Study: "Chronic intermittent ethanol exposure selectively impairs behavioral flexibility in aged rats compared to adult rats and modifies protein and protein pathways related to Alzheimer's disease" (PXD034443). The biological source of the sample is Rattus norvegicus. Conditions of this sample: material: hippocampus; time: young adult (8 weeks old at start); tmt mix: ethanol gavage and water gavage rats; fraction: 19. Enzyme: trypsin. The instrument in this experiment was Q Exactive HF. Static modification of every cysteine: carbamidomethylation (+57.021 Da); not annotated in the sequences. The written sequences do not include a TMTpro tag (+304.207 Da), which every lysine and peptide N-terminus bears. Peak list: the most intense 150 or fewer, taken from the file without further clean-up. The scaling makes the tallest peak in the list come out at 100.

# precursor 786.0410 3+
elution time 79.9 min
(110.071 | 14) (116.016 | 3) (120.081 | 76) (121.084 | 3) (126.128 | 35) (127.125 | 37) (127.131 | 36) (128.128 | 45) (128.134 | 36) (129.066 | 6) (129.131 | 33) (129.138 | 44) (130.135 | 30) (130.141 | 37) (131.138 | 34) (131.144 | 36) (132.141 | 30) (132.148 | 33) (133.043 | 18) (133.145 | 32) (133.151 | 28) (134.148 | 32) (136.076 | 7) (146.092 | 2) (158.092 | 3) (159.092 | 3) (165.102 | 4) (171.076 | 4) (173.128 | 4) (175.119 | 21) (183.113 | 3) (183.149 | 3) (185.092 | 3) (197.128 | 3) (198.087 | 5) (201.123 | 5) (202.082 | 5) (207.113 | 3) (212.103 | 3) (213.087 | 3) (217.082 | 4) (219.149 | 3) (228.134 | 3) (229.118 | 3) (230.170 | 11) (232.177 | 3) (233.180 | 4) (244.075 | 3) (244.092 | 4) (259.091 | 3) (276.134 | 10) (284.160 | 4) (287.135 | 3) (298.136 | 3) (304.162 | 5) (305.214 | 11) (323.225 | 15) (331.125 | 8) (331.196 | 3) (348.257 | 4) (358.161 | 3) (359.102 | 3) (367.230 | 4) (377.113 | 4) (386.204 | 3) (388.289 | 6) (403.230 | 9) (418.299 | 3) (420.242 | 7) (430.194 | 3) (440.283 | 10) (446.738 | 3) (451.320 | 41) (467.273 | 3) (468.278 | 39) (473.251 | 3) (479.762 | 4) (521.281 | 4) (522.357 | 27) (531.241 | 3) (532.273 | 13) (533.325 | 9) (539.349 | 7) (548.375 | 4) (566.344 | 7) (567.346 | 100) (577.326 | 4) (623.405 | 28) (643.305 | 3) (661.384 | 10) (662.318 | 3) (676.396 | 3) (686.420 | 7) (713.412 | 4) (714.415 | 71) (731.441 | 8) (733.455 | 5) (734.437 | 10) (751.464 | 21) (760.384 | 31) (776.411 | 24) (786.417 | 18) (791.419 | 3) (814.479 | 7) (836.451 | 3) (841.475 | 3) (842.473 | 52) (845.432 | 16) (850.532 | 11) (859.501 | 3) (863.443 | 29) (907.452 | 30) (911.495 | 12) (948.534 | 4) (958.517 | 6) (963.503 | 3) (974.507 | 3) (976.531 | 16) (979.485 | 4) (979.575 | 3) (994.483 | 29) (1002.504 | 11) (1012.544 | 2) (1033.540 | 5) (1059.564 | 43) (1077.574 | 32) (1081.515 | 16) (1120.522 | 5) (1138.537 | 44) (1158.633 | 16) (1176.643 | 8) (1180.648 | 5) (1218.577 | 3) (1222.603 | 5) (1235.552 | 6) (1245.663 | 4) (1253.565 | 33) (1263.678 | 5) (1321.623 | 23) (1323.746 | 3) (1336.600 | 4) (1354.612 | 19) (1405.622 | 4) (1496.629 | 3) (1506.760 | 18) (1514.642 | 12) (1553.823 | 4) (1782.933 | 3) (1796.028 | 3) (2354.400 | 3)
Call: YVFQCTDGSSFVEEVER
Assignment confidence: high
Close rivals: none close
Error: -0.1 ppm
Matched intensity: 65%
Bonds covered: 15 of 16
Protein match: Slit homolog 3 protein (Slit3, O88280)
Position in protein: 1497-1513
Protein's organism: Rattus norvegicus
Measured neutral mass: 2355.101 Da
Fragment matches:
m/z 120.081: imm F
m/z 121.084: imm F 13C
m/z 126.128: reporter
m/z 127.125: reporter
m/z 127.131: reporter
m/z 128.128: reporter
m/z 128.134: reporter
m/z 129.131: reporter
m/z 129.138: reporter
m/z 130.135: reporter
m/z 130.141: reporter
m/z 131.138: reporter
m/z 131.144: reporter
m/z 132.141: reporter
m/z 132.148: reporter
m/z 133.043: imm C(cam)
m/z 133.145: reporter
m/z 133.151: reporter
m/z 134.148: reporter
m/z 136.076: imm Y
m/z 158.092: y1-NH3
m/z 175.119: y1
m/z 201.123: int. VE-CO
m/z 217.082: int. TD
m/z 229.118: int. VE
m/z 259.091: int. EE
m/z 276.134: int. FQ
m/z 287.135: y2-NH3
m/z 304.162: y2
m/z 305.214: whole tag
m/z 358.161: int. VEE
m/z 359.102: int. CTD-H2O
m/z 377.113: int. CTD
m/z 386.204: y3-NH3
m/z 403.230: y3
m/z 440.283: a1
m/z 468.278: b1
m/z 532.273: y4
m/z 539.349: a2
m/z 567.346: b2
m/z 643.305: y5-H2O
m/z 686.420: a3
m/z 714.415: b3
m/z 760.384: y6
m/z 814.479: a4
m/z 842.473: b4
m/z 907.452: y7
m/z 974.507: a5
m/z 994.483: y8
m/z 1002.504: b5
m/z 1081.515: y9
m/z 1120.522: y10-H2O
m/z 1138.537: y10
m/z 1218.577: b7
m/z 1235.552: y11-H2O
m/z 1253.565: y11
m/z 1336.600: y12-H2O
m/z 1354.612: y12
m/z 1496.629: y13-H2O
m/z 1514.642: y13
Probably mixed in: DIQDSLTVSNEVQTAK [z=3] - y1 451.320, y2 522.357, b2 533.325, y3 623.405, b3 661.384, y4 751.464, b4 776.411, y5 850.532, b5 863.443, b6 976.531, y6 979.575, b7 1077.574, b8 1176.643, y8 1180.648, b9 1263.678, b11 1506.760